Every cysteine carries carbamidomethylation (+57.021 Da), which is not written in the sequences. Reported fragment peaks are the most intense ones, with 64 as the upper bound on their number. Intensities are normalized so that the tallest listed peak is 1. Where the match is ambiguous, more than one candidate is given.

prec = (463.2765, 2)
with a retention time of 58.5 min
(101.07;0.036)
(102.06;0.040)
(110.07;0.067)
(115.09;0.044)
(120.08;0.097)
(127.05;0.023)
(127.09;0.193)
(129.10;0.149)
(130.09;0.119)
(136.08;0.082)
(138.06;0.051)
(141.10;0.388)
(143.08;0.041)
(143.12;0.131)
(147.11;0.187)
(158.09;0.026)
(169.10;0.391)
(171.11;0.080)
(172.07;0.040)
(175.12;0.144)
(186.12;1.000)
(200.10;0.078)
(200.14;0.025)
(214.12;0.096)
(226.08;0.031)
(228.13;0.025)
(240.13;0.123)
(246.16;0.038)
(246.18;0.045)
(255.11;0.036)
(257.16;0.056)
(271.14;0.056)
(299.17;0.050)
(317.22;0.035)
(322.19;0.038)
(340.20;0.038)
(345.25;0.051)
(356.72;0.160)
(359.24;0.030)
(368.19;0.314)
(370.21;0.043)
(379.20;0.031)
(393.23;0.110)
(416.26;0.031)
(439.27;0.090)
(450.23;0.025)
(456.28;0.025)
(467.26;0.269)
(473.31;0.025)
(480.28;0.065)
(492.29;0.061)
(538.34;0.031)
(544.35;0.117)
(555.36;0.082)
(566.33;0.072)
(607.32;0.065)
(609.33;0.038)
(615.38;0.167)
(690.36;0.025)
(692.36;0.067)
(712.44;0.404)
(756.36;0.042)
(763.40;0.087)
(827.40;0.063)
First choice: NVPAAQVVK
ID confidence: 99%
Modifications: none; Intensity explained: 52%; Bond coverage: 7 of 8; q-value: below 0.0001; Protein match: Oxidoreductase, zinc-binding dehydrogenase family protein (L490_1684, A0ABR4RC51); Residues: 103-111; Organism: Bordetella bronchiseptica; Residues whose order the peaks leave open: N1-V2
Peak assignments: 147.11 [y1], 246.18 [y2], 345.25 [y3], 473.31 [y4], 544.35 [y5], 615.38 [y6], 712.44 [y7], 356.72 [y7++], 214.12 [b2], 129.10 [y1-H2O], 130.09 [y1-NH3], 456.28 [y4-NH3], 186.12 [a2], 240.13 [PAA internal], 271.14 [AAQ internal], 299.17 [AQV internal], 368.19 [PAAQ internal], 370.21 [AAQV internal], 467.26 [PAAQV internal], 566.33 [PAAQVV internal], 101.07 [imm. Q]
Probably mixed in: VAM(+15.99)EYGIK (2+), giving 171.11 [b2], 317.22 [y3], 480.28 [y4], 609.33 [y5], 827.40 [y7]

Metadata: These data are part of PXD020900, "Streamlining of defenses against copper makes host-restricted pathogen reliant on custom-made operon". Taxon: Bordetella bronchiseptica. Sample details: material: cells; medium: Stainer-Scholte medium. Enzyme used for proteolysis: trypsin. Instrument: Q Exactive.